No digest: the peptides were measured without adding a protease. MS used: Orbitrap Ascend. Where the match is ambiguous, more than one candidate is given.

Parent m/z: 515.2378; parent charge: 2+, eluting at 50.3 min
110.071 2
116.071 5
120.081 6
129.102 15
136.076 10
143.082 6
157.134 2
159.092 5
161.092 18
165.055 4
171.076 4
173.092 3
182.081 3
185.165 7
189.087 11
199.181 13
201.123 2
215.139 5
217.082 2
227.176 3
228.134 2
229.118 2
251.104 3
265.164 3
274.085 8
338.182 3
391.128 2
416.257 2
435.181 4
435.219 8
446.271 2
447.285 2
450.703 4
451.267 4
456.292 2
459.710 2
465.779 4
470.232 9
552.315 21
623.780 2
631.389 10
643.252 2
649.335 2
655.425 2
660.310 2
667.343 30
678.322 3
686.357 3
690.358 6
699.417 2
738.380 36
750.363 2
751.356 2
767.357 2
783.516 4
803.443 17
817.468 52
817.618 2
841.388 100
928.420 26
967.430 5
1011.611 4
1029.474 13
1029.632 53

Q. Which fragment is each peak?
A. y(1) +Y 182.081 | y(2) +R 338.182 | y(3) +L 451.267 | y(4) +T 552.315 | y(5) +D 667.343 | y(6) +A 738.380 | y(7) +C 841.388 | y(8) +S 928.420 | b(2) +TS 189.087 | y(5)-H2O 649.335 | b(2)-H2O 171.076 | b(3)-H2O 274.085 | a(2) 161.092 | parent 1029.474 | internal TL 215.139 | internal DT 217.082 | internal CADT 391.128 | imm Y 136.076

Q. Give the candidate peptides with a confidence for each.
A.
#1 TSCADTLRY (high, 99%)

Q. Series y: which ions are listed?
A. y1, y2, y3, y4, y5, y6, y7 and y8.

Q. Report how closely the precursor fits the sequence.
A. Using the theoretical m/z of 515.2371, one obtains an error of +1.3 ppm.

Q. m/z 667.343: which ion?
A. m/z 667.343: y(5), the last 5 residues (DTLRY), charge 1+.